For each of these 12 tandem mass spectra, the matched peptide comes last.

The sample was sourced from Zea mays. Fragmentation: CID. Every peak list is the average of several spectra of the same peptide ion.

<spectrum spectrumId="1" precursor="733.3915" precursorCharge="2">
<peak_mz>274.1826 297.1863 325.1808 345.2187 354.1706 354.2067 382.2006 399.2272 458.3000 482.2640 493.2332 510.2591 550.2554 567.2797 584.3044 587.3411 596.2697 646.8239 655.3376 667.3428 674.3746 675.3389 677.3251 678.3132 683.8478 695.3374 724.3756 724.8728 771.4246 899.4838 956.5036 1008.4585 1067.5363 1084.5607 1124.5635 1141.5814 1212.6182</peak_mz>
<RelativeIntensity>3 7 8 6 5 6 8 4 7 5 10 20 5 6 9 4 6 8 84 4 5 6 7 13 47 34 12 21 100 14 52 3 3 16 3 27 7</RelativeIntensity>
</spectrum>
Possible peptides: {"VGPAGQGQPSELAVR": "99%"}
Mods: none
Matched peaks:
m/z 274.1826: y(2)
m/z 297.1863: a(4)
m/z 325.1808: b(4)
m/z 345.2187: y(3)
m/z 354.1706: internal-PAGQ
m/z 354.2067: a(5)
m/z 382.2006: b(5)
m/z 458.3000: y(4)
m/z 482.2640: a(6)
m/z 493.2332: b(6)-NH3
m/z 510.2591: b(6)
m/z 550.2554: b(7)-NH3
m/z 567.2797: b(7)
m/z 587.3411: y(5)
m/z 646.8239: y(13)-NH3²⁺
m/z 655.3376: y(13)²⁺
m/z 667.3428: a(8)
m/z 674.3746: y(6)
m/z 675.3389: y(14)-NH3²⁺
m/z 677.3251: b(8)-H2O
m/z 678.3132: b(8)-NH3
m/z 683.8478: y(14)²⁺
m/z 695.3374: b(8)
m/z 724.3756: p-H2O²⁺
m/z 724.8728: p-NH3²⁺
m/z 771.4246: y(7)
m/z 899.4838: y(8)
m/z 956.5036: y(9)
m/z 1008.4585: b(11)
m/z 1067.5363: y(10)-NH3
m/z 1084.5607: y(10)
m/z 1124.5635: y(11)-NH3
m/z 1141.5814: y(11)
m/z 1212.6182: y(12)

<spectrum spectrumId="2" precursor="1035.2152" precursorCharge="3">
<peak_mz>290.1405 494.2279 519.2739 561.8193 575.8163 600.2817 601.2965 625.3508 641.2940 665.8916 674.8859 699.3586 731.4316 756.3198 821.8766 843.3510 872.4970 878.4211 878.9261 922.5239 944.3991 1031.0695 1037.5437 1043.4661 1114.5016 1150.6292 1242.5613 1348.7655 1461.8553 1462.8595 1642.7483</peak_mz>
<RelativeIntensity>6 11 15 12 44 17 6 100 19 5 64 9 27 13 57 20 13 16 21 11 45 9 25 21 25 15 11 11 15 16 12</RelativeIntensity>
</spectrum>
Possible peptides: {"VILADKPNADIVVLPTTTQAVTSDFGFDR": "99%"}
Mods: none
Matched peaks:
m/z 290.1405: y(2)
m/z 494.2279: y(4)
m/z 519.2739: b(10)²⁺
m/z 575.8163: b(11)²⁺
m/z 600.2817: internal-PTTTQA
m/z 625.3508: b(12)²⁺
m/z 641.2940: y(5)
m/z 674.8859: b(13)²⁺
m/z 731.4316: b(14)²⁺
m/z 756.3198: y(6)
m/z 821.8766: y(15)²⁺
m/z 843.3510: y(7)
m/z 878.4211: y(16)²⁺
m/z 878.9261: y(16)²⁺ isotope
m/z 922.5239: b(9)
m/z 944.3991: y(8)
m/z 1031.0695: b(20)²⁺
m/z 1037.5437: b(10)
m/z 1043.4661: y(9)
m/z 1114.5016: y(10)
m/z 1150.6292: b(11)
m/z 1242.5613: y(11)
m/z 1348.7655: b(13)
m/z 1461.8553: b(14)
m/z 1462.8595: b(14) isotope
m/z 1642.7483: y(15)

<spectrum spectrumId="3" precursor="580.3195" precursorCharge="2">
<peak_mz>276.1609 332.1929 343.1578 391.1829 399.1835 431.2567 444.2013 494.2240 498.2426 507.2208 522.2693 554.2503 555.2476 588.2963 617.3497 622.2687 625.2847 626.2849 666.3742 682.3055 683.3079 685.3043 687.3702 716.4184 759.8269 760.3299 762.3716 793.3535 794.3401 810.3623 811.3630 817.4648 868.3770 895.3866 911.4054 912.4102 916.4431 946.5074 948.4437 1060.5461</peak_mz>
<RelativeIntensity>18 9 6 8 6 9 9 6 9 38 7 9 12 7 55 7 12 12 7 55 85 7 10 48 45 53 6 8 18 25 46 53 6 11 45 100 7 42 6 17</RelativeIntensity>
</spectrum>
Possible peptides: {"VNETVSVVANK": "99%"}
Mods: none
Matched peaks:
m/z 332.1929: y(3)
m/z 343.1578: b(3)
m/z 431.2567: y(4)
m/z 444.2013: b(4)
m/z 522.2693: y(10)-NH3²⁺
m/z 617.3497: y(6)
m/z 716.4184: y(7)
m/z 817.4648: y(8)
m/z 946.5074: y(9)
m/z 1060.5461: y(10)

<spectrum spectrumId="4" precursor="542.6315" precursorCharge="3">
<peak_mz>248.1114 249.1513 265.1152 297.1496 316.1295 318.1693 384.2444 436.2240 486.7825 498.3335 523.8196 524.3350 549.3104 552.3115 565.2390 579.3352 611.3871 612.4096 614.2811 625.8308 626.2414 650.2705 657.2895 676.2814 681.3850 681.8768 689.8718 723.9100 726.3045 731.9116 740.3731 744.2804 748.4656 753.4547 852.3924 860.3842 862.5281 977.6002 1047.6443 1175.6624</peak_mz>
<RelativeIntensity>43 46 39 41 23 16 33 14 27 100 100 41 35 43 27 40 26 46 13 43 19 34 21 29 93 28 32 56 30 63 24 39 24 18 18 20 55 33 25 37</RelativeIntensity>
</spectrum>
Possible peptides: {"YTWEALNHLPLLR": "99%"}
Mods: none
Matched peaks:
m/z 265.1152: b(2)
m/z 384.2444: y(3)-NH3
m/z 436.2240: internal-ALNH
m/z 498.3335: y(4)
m/z 523.8196: y(9)²⁺
m/z 579.3352: y(10)-H2O²⁺
m/z 681.3850: y(11)²⁺
m/z 681.8768: y(11)²⁺ isotope
m/z 731.9116: y(12)²⁺
m/z 748.4656: y(6)
m/z 860.3842: b(7)-H2O
m/z 862.5281: y(7)
m/z 1175.6624: y(10)

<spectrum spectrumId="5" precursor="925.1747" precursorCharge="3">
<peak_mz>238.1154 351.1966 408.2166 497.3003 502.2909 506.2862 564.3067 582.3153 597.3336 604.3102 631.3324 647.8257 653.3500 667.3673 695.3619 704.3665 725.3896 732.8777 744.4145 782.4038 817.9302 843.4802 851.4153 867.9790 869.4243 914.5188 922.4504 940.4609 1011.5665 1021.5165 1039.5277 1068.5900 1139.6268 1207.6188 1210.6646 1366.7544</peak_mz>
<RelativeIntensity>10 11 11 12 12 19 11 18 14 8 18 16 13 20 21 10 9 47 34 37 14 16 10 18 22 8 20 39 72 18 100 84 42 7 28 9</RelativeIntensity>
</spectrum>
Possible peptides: {"VAGPASVAESAVPASLGVAAGPAVLENIQK": "99%"}
Mods: none
Matched peaks:
m/z 502.2909: y(4)
m/z 506.2862: y(9)²⁺
m/z 564.3067: b(7)-H2O
m/z 582.3153: b(7)
m/z 631.3324: y(5)
m/z 653.3500: b(8)
m/z 744.4145: y(6)
m/z 843.4802: y(7)
m/z 851.4153: b(10)-H2O
m/z 867.9790: y(18)²⁺
m/z 869.4243: b(10)
m/z 914.5188: y(8)
m/z 922.4504: b(11)-H2O
m/z 940.4609: b(11)
m/z 1011.5665: y(9)
m/z 1021.5165: b(12)-H2O
m/z 1039.5277: b(12)
m/z 1068.5900: y(10)
m/z 1139.6268: y(11)
m/z 1207.6188: b(14)
m/z 1210.6646: y(12)
m/z 1366.7544: y(14)

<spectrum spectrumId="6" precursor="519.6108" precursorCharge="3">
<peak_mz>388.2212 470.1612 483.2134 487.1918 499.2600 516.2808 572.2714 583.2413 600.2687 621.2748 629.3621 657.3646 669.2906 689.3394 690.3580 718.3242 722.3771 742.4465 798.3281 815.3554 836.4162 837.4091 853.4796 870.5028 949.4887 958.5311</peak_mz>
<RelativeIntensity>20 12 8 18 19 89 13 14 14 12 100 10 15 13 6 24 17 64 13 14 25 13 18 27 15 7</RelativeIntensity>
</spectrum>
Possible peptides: {"WEGNLSQLLQNVR": "99%"}
Mods: none
Matched peaks:
m/z 388.2212: y(3)
m/z 470.1612: b(4)-NH3
m/z 499.2600: y(4)-NH3
m/z 516.2808: y(4)
m/z 572.2714: a(5)
m/z 583.2413: b(5)-NH3
m/z 600.2687: b(5)
m/z 629.3621: y(5)
m/z 669.2906: b(6)-H2O
m/z 742.4465: y(6)
m/z 798.3281: b(7)-NH3
m/z 815.3554: b(7)
m/z 853.4796: y(7)-NH3
m/z 870.5028: y(7)

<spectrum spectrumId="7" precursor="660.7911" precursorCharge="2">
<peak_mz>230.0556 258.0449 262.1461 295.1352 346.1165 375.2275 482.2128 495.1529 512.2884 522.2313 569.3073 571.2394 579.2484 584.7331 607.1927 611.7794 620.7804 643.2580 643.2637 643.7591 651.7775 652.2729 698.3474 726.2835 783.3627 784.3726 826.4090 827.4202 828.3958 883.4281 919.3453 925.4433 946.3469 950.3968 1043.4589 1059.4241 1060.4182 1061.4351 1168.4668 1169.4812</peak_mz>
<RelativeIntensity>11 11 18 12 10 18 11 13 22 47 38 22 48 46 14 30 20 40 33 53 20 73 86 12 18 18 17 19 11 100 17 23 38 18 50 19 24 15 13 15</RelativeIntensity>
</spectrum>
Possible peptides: {"YNC[Carbamidomethyl]GQEGHISR": "99%"}
Mods: carbamidomethylation on C3
Matched peaks:
m/z 262.1461: y(2)
m/z 346.1165: internal-C[Carbamidomethyl]GQ
m/z 375.2275: y(3)
m/z 495.1529: b(4)
m/z 512.2884: y(4)
m/z 522.2313: y(9)²⁺
m/z 569.3073: y(5)
m/z 579.2484: y(10)²⁺
m/z 651.7775: p-H2O²⁺
m/z 652.2729: p-NH3²⁺
m/z 698.3474: y(6)
m/z 826.4090: y(7)
m/z 883.4281: y(8)
m/z 946.3469: b(8)
m/z 1043.4589: y(9)
m/z 1059.4241: b(9)
m/z 1060.4182: b(9) isotope
m/z 1061.4351: b(9) 2nd isotope

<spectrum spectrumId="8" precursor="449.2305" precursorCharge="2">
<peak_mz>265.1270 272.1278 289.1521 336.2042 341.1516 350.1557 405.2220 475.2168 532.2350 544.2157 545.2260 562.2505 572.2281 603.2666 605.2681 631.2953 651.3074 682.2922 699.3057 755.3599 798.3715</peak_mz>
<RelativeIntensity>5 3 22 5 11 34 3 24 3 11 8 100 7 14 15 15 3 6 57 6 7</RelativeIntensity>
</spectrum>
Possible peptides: {"VVHSADGGR": "99%"}
Mods: none
Matched peaks:
m/z 272.1278: y(3)-NH3
m/z 289.1521: y(3)
m/z 341.1516: y(7)-H2O²⁺
m/z 350.1557: y(7)²⁺
m/z 405.2220: b(4)-H2O
m/z 475.2168: y(5)
m/z 545.2260: y(6)-NH3
m/z 562.2505: y(6)
m/z 699.3057: y(7)
m/z 798.3715: y(8)

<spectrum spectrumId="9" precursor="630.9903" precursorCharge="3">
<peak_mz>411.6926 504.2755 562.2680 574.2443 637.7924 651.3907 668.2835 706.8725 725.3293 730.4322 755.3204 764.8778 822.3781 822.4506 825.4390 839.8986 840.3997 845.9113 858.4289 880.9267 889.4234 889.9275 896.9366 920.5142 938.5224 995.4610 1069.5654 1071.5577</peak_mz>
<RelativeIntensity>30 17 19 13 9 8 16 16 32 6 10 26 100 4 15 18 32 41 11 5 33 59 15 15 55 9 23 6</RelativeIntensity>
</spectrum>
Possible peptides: {"VITSLHSSLMPYQVC[Carbamidomethyl]R": "90%"}
Mods: carbamidomethylation on C15
Matched peaks:
m/z 411.6926: y(6)²⁺
m/z 562.2680: y(4)
m/z 651.3907: b(6)
m/z 725.3293: y(5)
m/z 822.3781: y(6)
m/z 825.4390: b(8)
m/z 839.8986: y(14)²⁺
m/z 840.3997: y(14)²⁺ isotope
m/z 920.5142: b(9)-H2O
m/z 938.5224: b(9)
m/z 1069.5654: b(10)

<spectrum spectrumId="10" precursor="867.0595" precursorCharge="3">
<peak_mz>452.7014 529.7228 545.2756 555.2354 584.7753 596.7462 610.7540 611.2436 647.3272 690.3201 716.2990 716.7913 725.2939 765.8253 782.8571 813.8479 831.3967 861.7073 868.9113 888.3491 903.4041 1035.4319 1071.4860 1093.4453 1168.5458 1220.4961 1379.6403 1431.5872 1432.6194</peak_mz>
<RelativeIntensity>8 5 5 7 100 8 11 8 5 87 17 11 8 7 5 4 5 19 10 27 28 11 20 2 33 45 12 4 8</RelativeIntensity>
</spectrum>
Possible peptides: {"VHAEGC[Carbamidomethyl]AYFGQPNPPAPC[Carbamidomethyl]TC[Carbamidomethyl]PLR": "90%"}
Mods: carbamidomethylation on C6, carbamidomethylation on C18 and carbamidomethylation on C20
Matched peaks:
m/z 545.2756: y(4)
m/z 584.7753: y(10)²⁺
m/z 610.7540: b(11)²⁺
m/z 690.3201: y(12)²⁺
m/z 716.2990: b(13)²⁺
m/z 716.7913: b(13)²⁺ isotope
m/z 725.2939: b(7)
m/z 782.8571: y(14)²⁺
m/z 888.3491: b(8)
m/z 903.4041: y(7)
m/z 1035.4319: b(9)
m/z 1071.4860: y(9)
m/z 1168.5458: y(10)
m/z 1220.4961: b(11)
m/z 1379.6403: y(12)
m/z 1431.5872: b(13)

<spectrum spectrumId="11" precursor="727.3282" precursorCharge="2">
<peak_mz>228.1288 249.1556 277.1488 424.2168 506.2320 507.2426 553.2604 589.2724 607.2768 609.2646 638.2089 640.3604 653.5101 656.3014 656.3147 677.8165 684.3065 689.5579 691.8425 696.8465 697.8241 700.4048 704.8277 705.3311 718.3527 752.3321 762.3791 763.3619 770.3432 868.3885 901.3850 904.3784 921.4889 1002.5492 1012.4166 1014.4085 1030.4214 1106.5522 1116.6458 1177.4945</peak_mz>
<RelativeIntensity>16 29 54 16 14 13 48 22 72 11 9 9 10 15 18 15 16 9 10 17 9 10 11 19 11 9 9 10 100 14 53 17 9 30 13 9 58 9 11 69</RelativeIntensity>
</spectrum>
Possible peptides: {"YLFEMYTEAMR": "99%"}
Mods: none
Matched peaks:
m/z 249.1556: a(2)
m/z 277.1488: b(2)
m/z 424.2168: b(3)
m/z 506.2320: y(4)
m/z 553.2604: b(4)
m/z 589.2724: y(5)-H2O
m/z 607.2768: y(5)
m/z 656.3014: a(5)
m/z 684.3065: b(5)
m/z 752.3321: y(6)-H2O
m/z 770.3432: y(6)
m/z 901.3850: y(7)
m/z 1012.4166: y(8)-H2O
m/z 1030.4214: y(8)
m/z 1177.4945: y(9)

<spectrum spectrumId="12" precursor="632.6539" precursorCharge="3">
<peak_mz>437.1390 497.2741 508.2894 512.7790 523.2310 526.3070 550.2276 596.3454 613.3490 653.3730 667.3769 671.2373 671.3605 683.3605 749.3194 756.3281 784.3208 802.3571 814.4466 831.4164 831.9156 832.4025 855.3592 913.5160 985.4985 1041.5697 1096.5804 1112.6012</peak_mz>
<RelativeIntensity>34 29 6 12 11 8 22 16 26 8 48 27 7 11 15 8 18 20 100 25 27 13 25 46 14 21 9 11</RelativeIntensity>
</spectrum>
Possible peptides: {"YAC[Carbamidomethyl]EFLAQVFAVHVNK": "99%"}
Mods: carbamidomethylation on C3
Matched peaks:
m/z 437.1390: internal-C[Carbamidomethyl]EF
m/z 497.2741: y(4)
m/z 512.7790: y(9)-NH3²⁺
m/z 550.2276: internal-C[Carbamidomethyl]EFL
m/z 596.3454: y(5)
m/z 613.3490: y(11)²⁺
m/z 667.3769: y(6)
m/z 671.2373: b(5)
m/z 756.3281: a(6)
m/z 784.3208: b(6)
m/z 814.4466: y(7)
m/z 831.4164: y(14)²⁺
m/z 831.9156: y(14)²⁺ isotope
m/z 855.3592: b(7)
m/z 913.5160: y(8)
m/z 1041.5697: y(9)
m/z 1112.6012: y(10)